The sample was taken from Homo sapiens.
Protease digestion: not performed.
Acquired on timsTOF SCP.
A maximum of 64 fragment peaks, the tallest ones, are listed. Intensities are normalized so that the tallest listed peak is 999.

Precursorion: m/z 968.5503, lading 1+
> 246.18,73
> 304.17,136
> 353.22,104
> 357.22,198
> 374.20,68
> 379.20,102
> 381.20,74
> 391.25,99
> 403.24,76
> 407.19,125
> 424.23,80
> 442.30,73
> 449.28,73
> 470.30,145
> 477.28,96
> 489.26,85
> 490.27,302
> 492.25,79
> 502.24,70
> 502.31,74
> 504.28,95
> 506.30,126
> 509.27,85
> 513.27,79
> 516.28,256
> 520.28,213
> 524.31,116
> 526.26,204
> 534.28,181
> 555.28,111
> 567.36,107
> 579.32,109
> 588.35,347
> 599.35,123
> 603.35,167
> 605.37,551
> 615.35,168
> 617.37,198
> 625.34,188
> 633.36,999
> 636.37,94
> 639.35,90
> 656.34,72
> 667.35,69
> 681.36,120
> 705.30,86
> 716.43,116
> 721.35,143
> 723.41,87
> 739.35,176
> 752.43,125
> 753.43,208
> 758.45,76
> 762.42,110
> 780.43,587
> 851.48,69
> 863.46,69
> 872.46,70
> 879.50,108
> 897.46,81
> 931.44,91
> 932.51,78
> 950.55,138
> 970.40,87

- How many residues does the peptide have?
  9 residues.

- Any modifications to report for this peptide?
  No, there is none to report.

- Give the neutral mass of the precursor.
  967.543 Da, the result of (m/z minus 1.00728) times 1.

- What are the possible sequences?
  LLYSGVFVA - 0.99

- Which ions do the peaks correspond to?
  579.32  y6
477.28  b4
534.28  b5
633.36  b6
780.43  b7
879.50  b8
516.28  b5-H2O
615.35  b6-H2O
762.42  b7-H2O
449.28  a4
506.30  a5
605.37  a6
752.43  a7
950.55  p-H2O
304.17  GVF internal
403.24  GVFV internal
407.19  YSGV internal

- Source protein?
  V-type proton ATPase 21 kDa proteolipid subunit c'' (ATP6V0B, Q99437), residues 6 to 14.

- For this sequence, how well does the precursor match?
  Referenced to the computed m/z of 968.5451, the error is +5.3 ppm.